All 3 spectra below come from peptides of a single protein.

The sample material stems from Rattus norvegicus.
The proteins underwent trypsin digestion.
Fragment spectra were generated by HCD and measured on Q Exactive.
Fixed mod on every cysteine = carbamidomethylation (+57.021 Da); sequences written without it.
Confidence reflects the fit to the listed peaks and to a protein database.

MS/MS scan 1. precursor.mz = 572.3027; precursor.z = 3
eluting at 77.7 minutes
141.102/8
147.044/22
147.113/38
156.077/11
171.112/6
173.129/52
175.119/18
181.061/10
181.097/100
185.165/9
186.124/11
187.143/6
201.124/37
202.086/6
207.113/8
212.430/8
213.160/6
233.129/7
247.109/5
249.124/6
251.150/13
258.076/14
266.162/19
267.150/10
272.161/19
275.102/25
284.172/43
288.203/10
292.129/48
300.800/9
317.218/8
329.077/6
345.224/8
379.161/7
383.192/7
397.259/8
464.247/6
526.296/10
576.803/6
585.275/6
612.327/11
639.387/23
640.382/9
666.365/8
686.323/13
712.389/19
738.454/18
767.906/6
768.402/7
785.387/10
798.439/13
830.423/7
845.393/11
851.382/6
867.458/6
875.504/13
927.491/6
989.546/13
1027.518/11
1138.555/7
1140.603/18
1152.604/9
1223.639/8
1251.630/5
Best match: YQSLAYNHVLEIHK
Certainty: 99%
Next best: none close
Fragment ions:
  147.113 y1
  266.162 y2-H2O
  267.150 y2-NH3
  272.161 internal SLA
  275.102 b2-NH3
  284.172 y2
  292.129 b2
  379.161 b3
  397.259 y3
  526.296 y4
  576.803 y9²⁺
  612.327 y10²⁺
  639.387 y5
  712.389 y12²⁺
  738.454 y6
  767.906 y13-NH3²⁺
  768.402 y13-NH3²⁺ iso1
  875.504 y7
  989.546 y8
  1152.604 y9
  1223.639 y10

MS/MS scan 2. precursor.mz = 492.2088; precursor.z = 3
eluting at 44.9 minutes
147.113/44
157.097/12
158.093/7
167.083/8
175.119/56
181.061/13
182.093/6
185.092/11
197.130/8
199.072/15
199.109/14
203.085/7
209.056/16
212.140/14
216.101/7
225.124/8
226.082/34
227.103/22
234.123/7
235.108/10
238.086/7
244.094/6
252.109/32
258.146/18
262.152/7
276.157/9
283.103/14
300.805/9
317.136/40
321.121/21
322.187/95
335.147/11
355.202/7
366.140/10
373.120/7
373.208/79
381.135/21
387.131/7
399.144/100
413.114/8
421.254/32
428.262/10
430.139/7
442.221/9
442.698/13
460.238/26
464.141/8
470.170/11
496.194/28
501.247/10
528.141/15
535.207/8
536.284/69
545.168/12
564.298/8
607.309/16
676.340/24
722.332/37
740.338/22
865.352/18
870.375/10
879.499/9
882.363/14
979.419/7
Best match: HNM[Oxidation]PPCDFSPEK
Certainty: 99%
Next best: none close
Fragment ions:
  147.113 y1
  252.109 b2
  258.146 y2-H2O
  276.157 y2
  335.147 b3-CH4SO
  355.202 y3-H2O
  373.120 internal PCD
  373.208 y3
  381.135 b3-H2O
  399.144 b3
  460.238 y4
  470.170 internal PPCD
  496.194 b4
  607.309 y5
  722.332 y6
  882.363 y7
  979.419 y8

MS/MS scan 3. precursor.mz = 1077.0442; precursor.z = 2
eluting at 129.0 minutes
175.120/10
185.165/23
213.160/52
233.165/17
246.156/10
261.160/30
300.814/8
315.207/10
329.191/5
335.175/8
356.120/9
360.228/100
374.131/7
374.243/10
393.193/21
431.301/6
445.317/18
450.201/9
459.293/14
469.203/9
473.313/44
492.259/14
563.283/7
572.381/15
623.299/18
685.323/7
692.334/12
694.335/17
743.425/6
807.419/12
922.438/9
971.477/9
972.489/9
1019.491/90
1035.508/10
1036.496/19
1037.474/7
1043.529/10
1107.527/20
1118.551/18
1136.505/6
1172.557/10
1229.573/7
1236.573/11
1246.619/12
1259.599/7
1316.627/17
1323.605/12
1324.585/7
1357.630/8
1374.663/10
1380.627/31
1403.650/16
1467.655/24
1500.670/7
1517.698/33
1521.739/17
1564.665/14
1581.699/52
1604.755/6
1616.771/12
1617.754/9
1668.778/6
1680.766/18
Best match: VIFLVNSGSEANDLAMVM[Oxidation]AR
Certainty: 99%
Next best: none close
Fragment ions:
  175.120 y1
  185.165 a2
  213.160 b2
  233.165 internal IF-CO
  246.156 y2
  261.160 internal IF
  329.191 y3-CH4SO
  360.228 b3
  374.243 internal IFL
  393.193 y3
  445.317 a4
  473.313 b4
  492.259 y4
  572.381 b5
  623.299 y5
  694.335 y6
  743.425 y7-CH4SO
  807.419 y7
  922.438 y8
  972.489 y9-CH4SO
  1036.496 y9
  1043.529 y10-CH4SO
  1107.527 y10
  1236.573 y11
  1259.599 y12-CH4SO
  1316.627 y13-CH4SO
  1323.605 y12
  1380.627 y13
  1403.650 y14-CH4SO
  1467.655 y14
  1517.698 y15-CH4SO
  1564.665 y15-NH3
  1581.699 y15
  1616.771 y16-CH4SO
  1680.766 y16

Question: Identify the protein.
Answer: Alanine--glyoxylate aminotransferase 2, mitochondrial (Agxt2, Q64565).

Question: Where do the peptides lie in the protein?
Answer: HNMPPCDFSPEK (44-55), YQSLAYNHVLEIHK (56-69), VIFLVNSGSEANDLAMVMAR (161-180).

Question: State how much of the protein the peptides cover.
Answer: The covered part amounts to 46 of 512 residues (9%).